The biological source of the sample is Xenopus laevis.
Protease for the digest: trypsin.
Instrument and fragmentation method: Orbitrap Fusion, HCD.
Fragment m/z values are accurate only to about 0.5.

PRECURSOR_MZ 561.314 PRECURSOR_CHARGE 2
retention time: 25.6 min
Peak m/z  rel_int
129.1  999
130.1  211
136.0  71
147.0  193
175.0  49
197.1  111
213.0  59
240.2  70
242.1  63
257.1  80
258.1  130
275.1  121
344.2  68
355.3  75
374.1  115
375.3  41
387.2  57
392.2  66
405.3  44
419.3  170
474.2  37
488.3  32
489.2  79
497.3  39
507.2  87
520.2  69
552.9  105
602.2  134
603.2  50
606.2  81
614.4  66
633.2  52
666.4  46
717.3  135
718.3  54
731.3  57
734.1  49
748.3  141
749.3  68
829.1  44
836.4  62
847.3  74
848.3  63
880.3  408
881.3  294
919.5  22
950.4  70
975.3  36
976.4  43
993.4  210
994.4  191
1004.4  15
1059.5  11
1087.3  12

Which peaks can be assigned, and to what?
129.1 [y1-H2O], 136.0 [immonium Y], 147.0 [y1], 242.1 [b2], 257.1 [y2-H2O], 258.1 [y2-NH3], 275.1 [y2], 374.1 [y3], 387.2 [b3-H2O], 489.2 [y4], 497.3 [y8++], 520.2 [b4], 602.2 [y5], 603.2 [y5 M+1], 633.2 [b5], 717.3 [y6], 718.3 [y6 M+1], 731.3 [b6-NH3], 748.3 [b6], 749.3 [b6 M+1], 847.3 [b7], 880.3 [y7], 881.3 [y7 M+1], 976.4 [y8-NH3], 993.4 [y8]

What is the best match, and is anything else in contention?
KLYDIDVQK [99%]

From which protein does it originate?
Large ribosomal subunit protein uL23 (XELAEV_18011698mg, A0A974DMS1), residues 146 to 154; it is shared, with other genes numbering 2.